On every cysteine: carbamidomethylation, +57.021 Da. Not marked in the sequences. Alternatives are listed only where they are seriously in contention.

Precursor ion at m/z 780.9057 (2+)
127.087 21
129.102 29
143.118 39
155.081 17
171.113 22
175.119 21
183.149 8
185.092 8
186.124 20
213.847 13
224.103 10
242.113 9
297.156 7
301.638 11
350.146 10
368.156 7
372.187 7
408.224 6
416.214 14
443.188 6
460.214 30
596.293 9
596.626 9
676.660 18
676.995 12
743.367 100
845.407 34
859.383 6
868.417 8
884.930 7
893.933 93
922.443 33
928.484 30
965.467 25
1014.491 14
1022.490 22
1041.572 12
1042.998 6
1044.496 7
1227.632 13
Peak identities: y1-H2O+ = 129.10, a2+ = 143.12, b2+ = 171.11, b5-H2O+ = 408.22, y4+ = 416.21, y10+ = 868.42, y11+ = 965.47, y12+ = 1022.49
Candidate peptides:
#1 GLTGPIGPPGP[Oxidation]GGAPGDK (very weak)
#2 GLTGPIGPP[Oxidation]GPGGAPGDK (very weak)

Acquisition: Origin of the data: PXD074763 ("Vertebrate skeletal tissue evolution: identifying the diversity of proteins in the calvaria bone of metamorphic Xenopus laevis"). Source species: Xenopus laevis. The study characterises the protein composition of calvaria (frontoparietal) bone from metamorphic Xenopus laevis tadpoles, to compare variation between sister proteins produced by gene duplication. Bone matrix proteins were extracted sequentially with guanidine (E1) and then EDTA (E2) and analysed by shotgun proteomics. Sample conditions: material: calvaria bone (frontoparietal); time: stage NF60 (metamorphic tadpole). The protein sample was treated with trypsin for digestion. Note that the data were acquired on Q Exactive HF-X with HCD fragmentation.